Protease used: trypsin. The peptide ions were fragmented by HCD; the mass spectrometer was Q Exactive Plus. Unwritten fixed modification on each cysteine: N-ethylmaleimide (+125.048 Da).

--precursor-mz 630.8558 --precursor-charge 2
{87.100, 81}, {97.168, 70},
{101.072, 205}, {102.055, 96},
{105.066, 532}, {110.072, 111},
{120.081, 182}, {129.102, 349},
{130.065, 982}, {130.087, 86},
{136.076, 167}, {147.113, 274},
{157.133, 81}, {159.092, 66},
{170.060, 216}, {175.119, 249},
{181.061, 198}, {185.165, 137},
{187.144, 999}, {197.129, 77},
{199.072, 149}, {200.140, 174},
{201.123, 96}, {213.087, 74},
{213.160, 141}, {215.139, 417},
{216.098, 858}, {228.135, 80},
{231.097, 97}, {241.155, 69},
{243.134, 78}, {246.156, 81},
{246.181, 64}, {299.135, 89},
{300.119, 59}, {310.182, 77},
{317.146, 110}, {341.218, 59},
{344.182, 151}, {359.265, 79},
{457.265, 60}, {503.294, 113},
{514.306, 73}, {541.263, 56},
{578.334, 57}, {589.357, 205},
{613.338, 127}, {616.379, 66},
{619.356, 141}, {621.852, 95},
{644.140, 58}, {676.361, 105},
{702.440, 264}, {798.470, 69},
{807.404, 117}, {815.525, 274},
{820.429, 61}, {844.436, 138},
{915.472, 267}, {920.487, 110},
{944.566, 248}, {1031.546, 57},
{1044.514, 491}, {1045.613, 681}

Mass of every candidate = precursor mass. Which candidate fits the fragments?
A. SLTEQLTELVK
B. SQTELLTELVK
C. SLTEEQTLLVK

B (SQTELLTELVK). The number of matched b and y ions is 6 for A, 10 for B and 4 for C.

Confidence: 0.99
Explained peaks: 147.113: y1, 246.181: y2, 359.265: y3, 589.357: y5, 702.440: y6, 815.525: y7, 944.566: y8, 1045.613: y9, 216.098: b2, 317.146: b3, 129.102: y1-H2O, 130.087: y1-NH3, 514.306: y9-H2O++, 578.334: y10-H2O++, 199.072: b2-NH3, 299.135: b3-H2O, 300.119: b3-NH3, 541.263: b5-H2O, 621.852: prec-H2O++, 344.182: int TEL, 457.265: int TELL, 101.072: imm. Q, 102.055: imm. E